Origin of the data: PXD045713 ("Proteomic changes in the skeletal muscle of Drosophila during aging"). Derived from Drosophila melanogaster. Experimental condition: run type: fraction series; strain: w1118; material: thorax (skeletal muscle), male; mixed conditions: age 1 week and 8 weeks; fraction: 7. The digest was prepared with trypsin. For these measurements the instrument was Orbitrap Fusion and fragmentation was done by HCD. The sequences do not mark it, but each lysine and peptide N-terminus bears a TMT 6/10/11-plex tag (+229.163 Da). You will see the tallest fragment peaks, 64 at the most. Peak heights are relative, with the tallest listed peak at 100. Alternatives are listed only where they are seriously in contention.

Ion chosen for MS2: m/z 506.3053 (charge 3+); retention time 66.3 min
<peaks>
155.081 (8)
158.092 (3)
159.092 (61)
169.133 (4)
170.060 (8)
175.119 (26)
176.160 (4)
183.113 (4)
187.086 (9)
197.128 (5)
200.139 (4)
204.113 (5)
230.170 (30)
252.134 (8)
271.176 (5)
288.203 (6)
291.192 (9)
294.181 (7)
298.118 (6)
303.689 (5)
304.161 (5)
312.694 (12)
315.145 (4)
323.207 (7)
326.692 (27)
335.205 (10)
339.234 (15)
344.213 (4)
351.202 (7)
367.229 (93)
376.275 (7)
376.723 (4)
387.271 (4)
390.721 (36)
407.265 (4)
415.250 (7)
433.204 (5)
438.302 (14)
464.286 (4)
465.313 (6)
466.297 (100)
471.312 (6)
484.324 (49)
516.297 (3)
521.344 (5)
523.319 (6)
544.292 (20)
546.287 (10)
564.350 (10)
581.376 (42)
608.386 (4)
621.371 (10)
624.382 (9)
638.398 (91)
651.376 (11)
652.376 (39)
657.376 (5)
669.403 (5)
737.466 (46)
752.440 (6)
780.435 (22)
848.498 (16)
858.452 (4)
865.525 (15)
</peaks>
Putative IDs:
1. HVWQVGPPVLR	near certain
PTMs: only the fixed ones; Precursor mass error: +4.2 ppm; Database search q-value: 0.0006; Protein match: Nuclear pore complex protein Nup88 (mbo, Q9GYU8); Position in protein: 175-185; Species: Drosophila melanogaster; Neutral mass: 1515.894 Da
Matched peaks: 155.081 internal-GP | 158.092 y1-NH3 | 159.092 imm. W | 169.133 internal-PV-CO | 175.119 y1 | 197.128 internal-PV | 230.170 tag ion | 252.134 internal-GPP | 271.176 y2-NH3 | 288.203 y2 | 291.192 y5++ | 294.181 internal-PPV | 315.145 internal-WQ | 326.692 b3++ | 339.234 a1 | 351.202 internal-VGPP | 367.229 b1 | 387.271 y3 | 390.721 b4++ | 407.265 internal-PPVL | 438.302 a2 | 466.297 b2 | 484.324 y4 | 564.350 y5-NH3 | 581.376 y5 | 621.371 y6-NH3 | 624.382 a3 | 638.398 y6 | 652.376 b3 | 737.466 y7 | 752.440 a4 | 780.435 b4 | 848.498 y8-NH3 | 865.525 y8